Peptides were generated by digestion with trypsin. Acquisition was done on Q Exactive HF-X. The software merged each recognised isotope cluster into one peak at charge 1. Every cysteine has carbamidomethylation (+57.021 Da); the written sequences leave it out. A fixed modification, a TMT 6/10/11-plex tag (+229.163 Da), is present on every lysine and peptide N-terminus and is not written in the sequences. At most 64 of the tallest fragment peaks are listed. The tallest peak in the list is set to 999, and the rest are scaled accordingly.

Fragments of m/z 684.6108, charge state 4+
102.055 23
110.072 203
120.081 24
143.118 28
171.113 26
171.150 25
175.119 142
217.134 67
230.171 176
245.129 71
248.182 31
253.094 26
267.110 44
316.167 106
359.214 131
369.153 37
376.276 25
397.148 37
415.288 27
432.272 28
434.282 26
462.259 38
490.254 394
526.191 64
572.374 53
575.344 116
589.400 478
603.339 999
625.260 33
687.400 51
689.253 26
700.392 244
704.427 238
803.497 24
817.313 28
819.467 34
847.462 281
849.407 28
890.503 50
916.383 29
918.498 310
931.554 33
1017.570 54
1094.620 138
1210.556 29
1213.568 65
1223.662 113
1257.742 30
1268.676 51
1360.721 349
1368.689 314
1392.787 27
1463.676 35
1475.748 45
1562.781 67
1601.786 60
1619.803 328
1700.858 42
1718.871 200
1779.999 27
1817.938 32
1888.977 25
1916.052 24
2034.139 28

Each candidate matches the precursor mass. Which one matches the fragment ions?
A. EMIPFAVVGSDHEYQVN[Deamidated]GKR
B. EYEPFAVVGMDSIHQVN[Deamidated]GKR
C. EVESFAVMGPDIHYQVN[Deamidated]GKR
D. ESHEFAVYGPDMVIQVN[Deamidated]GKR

Answer: A

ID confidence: very high, 99%
Matched peaks: immonium E = 102.055, immonium H = 110.072, immonium F = 120.081, int(AV-CO) = 143.118, int(AV) = 171.113, y1 = 175.119, int(PF-CO) = 217.134, tag ion = 230.171, int(PF) = 245.129, int(DH) = 253.094, int(HE) = 267.110, int(PFA) = 316.167, b1 = 359.214, int(GSDH) = 397.148, int(GK) = 415.288, a2 = 462.259, b2 = 490.254, y3-NH3 = 572.374, a3 = 575.344, y3 = 589.400, b3 = 603.339, y4-NH3 = 687.400, b4 = 700.392, y4 = 704.427, y5 = 803.497, a5 = 819.467, b5 = 847.462, a6 = 890.503, b6 = 918.498, y6 = 931.554, b7 = 1017.570, y7 = 1094.620, y8 = 1223.662, y9 = 1360.721, y10 = 1475.748, y11 = 1562.781, y12-H2O = 1601.786, y12 = 1619.803, y13-H2O = 1700.858, y13 = 1718.871, y14 = 1817.938, y15 = 1888.977